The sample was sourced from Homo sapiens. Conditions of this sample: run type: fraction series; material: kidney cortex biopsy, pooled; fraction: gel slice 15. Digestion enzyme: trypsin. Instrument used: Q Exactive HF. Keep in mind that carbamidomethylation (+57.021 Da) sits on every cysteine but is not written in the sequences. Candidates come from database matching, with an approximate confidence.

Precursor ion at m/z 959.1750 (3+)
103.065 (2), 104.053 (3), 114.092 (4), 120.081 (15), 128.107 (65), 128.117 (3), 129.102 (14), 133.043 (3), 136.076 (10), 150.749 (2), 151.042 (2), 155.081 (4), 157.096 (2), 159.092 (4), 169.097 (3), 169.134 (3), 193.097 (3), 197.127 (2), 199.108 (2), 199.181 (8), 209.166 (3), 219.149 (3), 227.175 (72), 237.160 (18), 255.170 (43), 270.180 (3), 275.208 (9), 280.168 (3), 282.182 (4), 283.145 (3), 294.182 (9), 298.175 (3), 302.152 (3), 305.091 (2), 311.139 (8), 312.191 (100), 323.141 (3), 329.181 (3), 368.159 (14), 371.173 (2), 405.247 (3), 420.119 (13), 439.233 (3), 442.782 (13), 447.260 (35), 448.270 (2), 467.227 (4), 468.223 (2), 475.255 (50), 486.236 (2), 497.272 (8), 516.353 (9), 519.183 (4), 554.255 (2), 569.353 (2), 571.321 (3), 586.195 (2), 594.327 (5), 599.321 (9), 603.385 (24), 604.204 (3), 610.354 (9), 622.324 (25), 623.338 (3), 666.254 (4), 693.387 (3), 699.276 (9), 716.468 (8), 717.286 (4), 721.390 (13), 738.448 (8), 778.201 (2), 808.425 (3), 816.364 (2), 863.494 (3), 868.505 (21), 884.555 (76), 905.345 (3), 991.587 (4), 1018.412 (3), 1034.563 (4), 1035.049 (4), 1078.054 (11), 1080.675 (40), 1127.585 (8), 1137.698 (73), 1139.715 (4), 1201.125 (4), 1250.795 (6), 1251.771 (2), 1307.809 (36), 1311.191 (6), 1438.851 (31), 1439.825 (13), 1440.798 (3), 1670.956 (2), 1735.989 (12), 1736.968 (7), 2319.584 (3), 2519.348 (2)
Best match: (+42.01)-IVGYFVSGCDPSIMGIGPVPAISGALKK
How sure: very likely
Chemical formula: C131H211N31O37S2
Error: +0.3 ppm
Matched intensity: 86%
Bond coverage: 17 of 27
Organism: Homo sapiens
Precursor neutral mass: 2874.503 Da
Order taken from the database: I1-V2, G8-D10, P11-I13, P18-V19, P20-A21, G24-L26
Assigned peaks:
| m/z | ion |
|---|---|
| 275.21 | y2 |
| 516.35 | y5 |
| 603.39 | y6 |
| 716.47 | y7 |
| 884.56 | y9 |
| 442.78 | y9^2 |
| 1080.68 | y11 |
| 1137.70 | y12 |
| 569.35 | y12^2 |
| 1250.80 | y13 |
| 1307.81 | y14 |
| 1438.85 | y15 |
| 1735.99 | y18 |
| 868.51 | y18^2 |
| 1034.56 | y21^2 |
| 1078.05 | y22^2 |
| 1127.59 | y23^2 |
| 1201.13 | y24^2 |
| 1311.19 | y26^2 |
| 255.17 | b2 |
| 312.19 | b3 |
| 475.26 | b4 |
| 622.32 | b5 |
| 721.39 | b6 |
| 808.43 | b7 |
| 129.10 | y1-18 |
| 237.16 | b2-18 |
| 294.18 | b3-18 |
| 128.11 | a1 |
| 227.18 | a2 |
| 447.26 | a4 |
| 594.33 | a5 |
| 155.08 | int GP |
| 157.10 | int VG |
| 169.10 | int PA |
| 169.13 | int PV-28 |
| 197.13 | int PV |
| 280.17 | int PSI-18 |
| 282.18 | int PAI |
| 283.15 | int YF-28 |
| 298.18 | int PSI |
| 302.15 | int IMG |
| 305.09 | int SGC |
| 311.14 | int YF |
| 329.18 | int AISG |
| 368.16 | int GYF |
| 420.12 | int SGCD |
| 467.23 | int VGYF |
| 486.24 | int PSIMG |
| 497.27 | int PAISGA |
| 599.32 | int PSIMGI |
| 104.05 | Imm-M |
| 120.08 | Imm-F |
| 133.04 | Imm-C(cam) |
| 136.08 | Imm-Y |